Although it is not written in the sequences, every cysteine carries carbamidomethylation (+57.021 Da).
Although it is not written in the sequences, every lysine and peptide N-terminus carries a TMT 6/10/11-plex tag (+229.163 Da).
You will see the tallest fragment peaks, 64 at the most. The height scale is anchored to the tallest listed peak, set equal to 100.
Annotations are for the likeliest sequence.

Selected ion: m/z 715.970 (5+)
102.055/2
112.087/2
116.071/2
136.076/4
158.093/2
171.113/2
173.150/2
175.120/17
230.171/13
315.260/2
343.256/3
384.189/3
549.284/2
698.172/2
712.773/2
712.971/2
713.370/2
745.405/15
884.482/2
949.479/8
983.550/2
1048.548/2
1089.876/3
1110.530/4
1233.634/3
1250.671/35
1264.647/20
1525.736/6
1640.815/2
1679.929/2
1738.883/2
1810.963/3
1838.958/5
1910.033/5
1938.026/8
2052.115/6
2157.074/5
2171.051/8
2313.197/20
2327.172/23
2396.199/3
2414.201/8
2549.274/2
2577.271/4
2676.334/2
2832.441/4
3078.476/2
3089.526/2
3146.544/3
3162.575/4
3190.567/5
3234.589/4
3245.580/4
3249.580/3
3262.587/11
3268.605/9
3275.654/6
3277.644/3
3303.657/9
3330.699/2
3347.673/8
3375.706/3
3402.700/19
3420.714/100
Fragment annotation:
- 102.06: immonium E
- 112.09: immonium R-NH3
- 136.08: immonium Y
- 158.09: y1-NH3
- 175.12: y1
- 230.17: tag ion
- 315.26: a1
- 343.26: b1
- 745.41: y6
- 884.48: y7-NH3
- 983.55: y8-NH3
- 1233.63: y10-NH3
- 1250.67: y10
- 1264.65: b6
- 1525.74: y12
- 1810.96: a9
- 1838.96: b9
- 1910.03: a10
- 1938.03: b10
Candidate: LCEKCDGKCVICDSYVRPCTLVR
How sure: 0.90
Elemental formula: C142[13C]12H258N39[15N]3O44S5; Theoretical neutral mass: 3574.8159 Da; Intensity explained: 32%; Bonds covered: 8 of 22; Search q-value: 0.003; Observed mass: 3574.814 Da; Stretches of unproven order: C2-D6, G7-C9, C12-D13, S14-R17, P18-V22

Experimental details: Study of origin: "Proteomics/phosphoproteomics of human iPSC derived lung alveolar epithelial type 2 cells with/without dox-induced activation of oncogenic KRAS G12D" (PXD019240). The material is from Homo sapiens. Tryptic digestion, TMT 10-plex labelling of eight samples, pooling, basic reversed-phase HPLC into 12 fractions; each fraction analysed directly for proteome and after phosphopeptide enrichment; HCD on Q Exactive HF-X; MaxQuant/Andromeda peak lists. Conditions of this sample: strain: iPSC line with NKX2-1 GFP and SFTPC tdTomato reporters; material: iPSC-derived alveolar epithelial type 2 cells; genotype: doxycycline-inducible KRAS G12D in AAVS1; extract: whole proteome; tmt mix: doxycycline vs vehicle. Protease used: trypsin. Instrument for these spectra: Q Exactive HF-X. The peak lists were processed by MaxQuant, which moves fragments of known charge to their 1+ m/z.